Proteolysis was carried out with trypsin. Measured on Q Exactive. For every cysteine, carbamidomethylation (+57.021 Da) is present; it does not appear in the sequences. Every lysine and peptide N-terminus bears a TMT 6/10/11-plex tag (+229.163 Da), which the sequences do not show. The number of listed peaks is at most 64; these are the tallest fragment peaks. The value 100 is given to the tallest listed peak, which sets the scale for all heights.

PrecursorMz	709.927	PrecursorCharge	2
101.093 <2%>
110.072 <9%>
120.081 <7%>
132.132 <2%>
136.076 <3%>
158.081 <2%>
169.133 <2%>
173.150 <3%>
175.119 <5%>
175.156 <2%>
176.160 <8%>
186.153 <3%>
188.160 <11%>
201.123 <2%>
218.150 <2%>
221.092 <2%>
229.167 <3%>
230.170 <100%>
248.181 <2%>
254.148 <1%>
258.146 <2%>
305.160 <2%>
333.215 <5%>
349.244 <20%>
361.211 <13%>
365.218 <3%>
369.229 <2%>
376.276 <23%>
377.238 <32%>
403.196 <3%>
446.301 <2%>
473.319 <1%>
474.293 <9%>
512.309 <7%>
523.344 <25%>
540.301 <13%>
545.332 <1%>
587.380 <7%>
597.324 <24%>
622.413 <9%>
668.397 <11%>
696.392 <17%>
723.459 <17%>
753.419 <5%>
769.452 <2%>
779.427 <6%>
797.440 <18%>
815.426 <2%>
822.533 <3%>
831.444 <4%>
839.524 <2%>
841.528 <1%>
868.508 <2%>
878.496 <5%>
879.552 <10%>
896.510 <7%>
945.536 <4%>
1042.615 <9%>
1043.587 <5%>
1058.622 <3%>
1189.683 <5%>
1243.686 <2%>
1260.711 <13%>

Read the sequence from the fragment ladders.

The precursor is at m/z 709.927, its charge is 2+, and its neutral mass is 1417.839 Da.

Here is the y series, read from the C-terminus and starting from water plus a proton (19.018):
y1 376.276: +357.258 = K(+229.16)
y2 523.344: +147.068 = F
y3 622.413: +99.069 = V
y4 723.459: +101.046 = T
y5 822.533: +99.074 = V
y6 879.552: +57.019 = G
y7 1042.615: +163.063 = Y
MH+ - last y ion: 376.23 = F with the terminal +229.16

The b ions, taken from the N-terminus, build up from a proton (1.007):
b1 377.238: +376.231 = F with the terminal +229.16
b2 540.301: +163.063 = Y
b3 597.324: +57.023 = G
b4 696.392: +99.068 = V
b5 797.440: +101.048 = T
b6 896.510: +99.070 = V
b7 1043.587: +147.077 = F
From the last b ion to the whole peptide (MH+ - H2O): 357.25 = K(+229.16)

FYGVTVFK, calculated mass 1417.838 Da, is the peptide that was matched.

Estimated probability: 99%
Peak identities: 230.170 tag ion, 377.238 b1, 523.344 y2, 597.324 b3, 376.276 y1, 349.244 a1, 797.440 b5, 723.459 y4, 696.392 b4, 540.301 b2, 668.397 a4, 879.552 y6, 622.413 y3, 1042.615 y7, 896.510 b6, 120.081 F immonium, 512.309 a2, 779.427 b5-H2O, 878.496 b6-H2O, 1043.587 b7, 136.076 Y immonium, 822.533 y5, 201.123 int. VT, 868.508 a6, 258.146 int. GVT, 221.092 int. YG